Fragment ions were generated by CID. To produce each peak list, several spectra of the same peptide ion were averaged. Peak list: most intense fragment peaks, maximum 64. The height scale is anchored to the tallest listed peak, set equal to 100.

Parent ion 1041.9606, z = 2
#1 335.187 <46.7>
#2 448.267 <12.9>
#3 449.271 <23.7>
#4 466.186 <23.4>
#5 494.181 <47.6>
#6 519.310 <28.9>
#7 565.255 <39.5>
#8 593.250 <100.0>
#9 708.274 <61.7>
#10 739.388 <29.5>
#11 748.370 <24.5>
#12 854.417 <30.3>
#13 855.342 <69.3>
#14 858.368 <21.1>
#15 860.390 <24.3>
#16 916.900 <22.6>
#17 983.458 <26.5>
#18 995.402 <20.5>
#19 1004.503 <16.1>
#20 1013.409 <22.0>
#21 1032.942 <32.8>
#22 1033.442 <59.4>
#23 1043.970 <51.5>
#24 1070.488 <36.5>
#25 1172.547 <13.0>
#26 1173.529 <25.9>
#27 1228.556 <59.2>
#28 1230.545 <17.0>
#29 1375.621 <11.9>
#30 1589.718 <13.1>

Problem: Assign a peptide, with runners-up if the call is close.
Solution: SYDQVDFGTSEDGYALTSK 0.99

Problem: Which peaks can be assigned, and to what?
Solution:
y(3): 335.187
y(4): 448.267
y(5): 519.310
y(7): 739.388
y(8): 854.417
y(9): 983.458
y(10): 1070.488
y(12): 1228.556
y(13): 1375.621
y(15): 1589.718
y(17)++: 916.900
b(4): 494.181
b(5): 593.250
b(6): 708.274
b(7): 855.342
b(9): 1013.409
b(9)-H2O: 995.402
a(4): 466.186
a(5): 565.255
parent-H2O++: 1032.942
parent-NH3++: 1033.442

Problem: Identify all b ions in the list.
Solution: b4, b5, b6, b7 and b9.

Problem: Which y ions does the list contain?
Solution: y3, y4, y5, y7, y8, y9, y10, y12, y13, y15 and y17.

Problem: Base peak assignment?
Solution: The m/z 593.250 peak is b(5), meaning the first 5 residues (SYDQV), charge 1+.